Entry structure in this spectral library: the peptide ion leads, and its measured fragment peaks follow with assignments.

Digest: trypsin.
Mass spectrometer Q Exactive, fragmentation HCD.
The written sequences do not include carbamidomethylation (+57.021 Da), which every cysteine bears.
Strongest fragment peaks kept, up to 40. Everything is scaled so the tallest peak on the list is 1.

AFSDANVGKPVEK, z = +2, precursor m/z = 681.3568
120.081:0.830 <imm F>
129.102:0.195 <y1-H2O>
130.086:0.106 <y1-NH3>
147.112:0.186 <y1>
159.076:0.061 <int(DA-CO)>
175.118:0.077
186.087:0.078 <int(AN)>
186.123:0.156 <int(GK)>
187.071:0.062 <int(DA)>
191.117:1.000 <a2>
197.128:0.061 <int(PV)>
203.066:0.123 <int(SD)>
219.112:0.471 <b2>
255.144:0.095
258.144:0.202 <y2-H2O>
274.102:0.101 <int(SDA)>
276.155:0.200 <y2>
301.113:0.066 <int(DAN)>
306.144:0.089 <b3>
326.171:0.128 <int(PVE)>
345.138:0.063
350.133:0.059 <int(FSD)>
388.145:0.132 <int(SDAN)>
403.161:0.064 <b4-H2O>
421.169:0.092 <b4>
454.265:0.078 <y4-H2O>
470.187:0.071
471.273:0.086 <y9^2+>
472.275:0.938 <y4>
487.213:0.119
511.286:0.075
572.301:0.119 <y11^2+>
600.371:0.091 <y5>
657.392:0.568 <y6>
705.321:0.063 <b7>
756.461:0.193 <y7>
870.503:0.243 <y8>
941.542:0.159 <y9>
1056.566:0.106 <y10>
1143.598:0.280 <y11>
Assignment confidence: 0.99

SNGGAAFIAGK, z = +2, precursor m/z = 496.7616
115.050:0.326 <int(GG)>
120.081:0.270 <imm F>
129.102:0.477 <y1-H2O>
130.086:0.149 <y1-NH3>
132.102:0.185
136.075:0.170
141.102:0.105
147.113:0.255 <y1>
157.061:0.510
157.133:0.152
167.044:0.137
174.086:0.145 <a2>
175.118:0.147
184.072:0.182 <b2-H2O>
185.055:0.340 <b2-NH3>
185.164:0.107
186.124:0.154 <y2-H2O>
202.082:0.542 <b2>
204.134:0.597 <y2>
219.113:0.164 <int(AF)>
257.124:0.128 <int(GGAA)>
271.103:0.301
275.171:1.000 <y3>
297.121:0.196
299.098:0.309 <b4-NH3>
325.113:0.167
332.197:0.147 <int(AFI)>
370.136:0.192 <b5-NH3>
376.195:0.112
388.255:0.432 <y4>
404.190:0.202
423.161:0.108
442.737:0.173
454.210:0.133
535.323:0.415 <y5>
602.322:0.127
606.362:0.419 <y6>
677.410:0.196
734.427:0.147
791.440:0.367 <y9>
Assignment confidence: 0.99